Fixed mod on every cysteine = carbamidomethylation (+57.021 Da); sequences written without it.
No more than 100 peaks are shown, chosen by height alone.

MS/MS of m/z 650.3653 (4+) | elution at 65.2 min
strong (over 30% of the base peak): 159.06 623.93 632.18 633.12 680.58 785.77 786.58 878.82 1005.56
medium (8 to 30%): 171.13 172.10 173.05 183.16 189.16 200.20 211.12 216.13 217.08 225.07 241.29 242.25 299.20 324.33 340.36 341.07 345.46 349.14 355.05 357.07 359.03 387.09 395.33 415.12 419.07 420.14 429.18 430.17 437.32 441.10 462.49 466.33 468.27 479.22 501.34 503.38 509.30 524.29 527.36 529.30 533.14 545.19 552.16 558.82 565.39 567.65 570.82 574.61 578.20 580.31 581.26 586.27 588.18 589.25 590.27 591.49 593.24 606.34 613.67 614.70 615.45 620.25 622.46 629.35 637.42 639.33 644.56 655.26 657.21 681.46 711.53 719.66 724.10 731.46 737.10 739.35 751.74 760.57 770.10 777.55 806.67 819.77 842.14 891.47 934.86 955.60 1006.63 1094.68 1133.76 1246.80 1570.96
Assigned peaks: y13++ (785.77), immonium W (159.06), y14++ (878.82), y10++ (623.93), y8 (1005.56), y11++ (680.58), y12++ (737.10), b3 (299.20), y5 (629.35), y9 (1133.76), y4 (501.34), y8 isotope (1006.63), y8++ (503.38), b5 (527.36), y10 (1246.80), y7 (891.47), b2 (171.13), b5-H2O (509.30), b11++ (620.25)
Top candidate: VAQLDTSQWPLLLKNFDKLNVR
Confidence in the match: high, 99%
Mods: none
Share of listed intensity explained: 31%
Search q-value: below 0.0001
From protein: H/ACA ribonucleoprotein complex subunit DKC1 (Dkc1, Q9ESX5)
Taxon: Mus musculus
Precursor neutral mass: 2597.432 Da
Order taken from the database: V1-A2, L4-D5, T6-Q8, F16-D17, L19-R22

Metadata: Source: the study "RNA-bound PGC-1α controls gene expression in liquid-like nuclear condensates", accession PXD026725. The sample comes from Mus musculus. The study asks how the C-terminal domain of the transcriptional coactivator PGC-1α binds RNA and assembles protein complexes in muscle cells. Recombinant His-tagged PGC-1α CTD was used to pull down interacting proteins from C2C12 myotube nuclear extracts, with or without RNase treatment, against no-bait controls; TMT proteomics was also performed. Enzyme: trypsin. Low-resolution MS/MS; allow 0.5 m/z on fragment masses.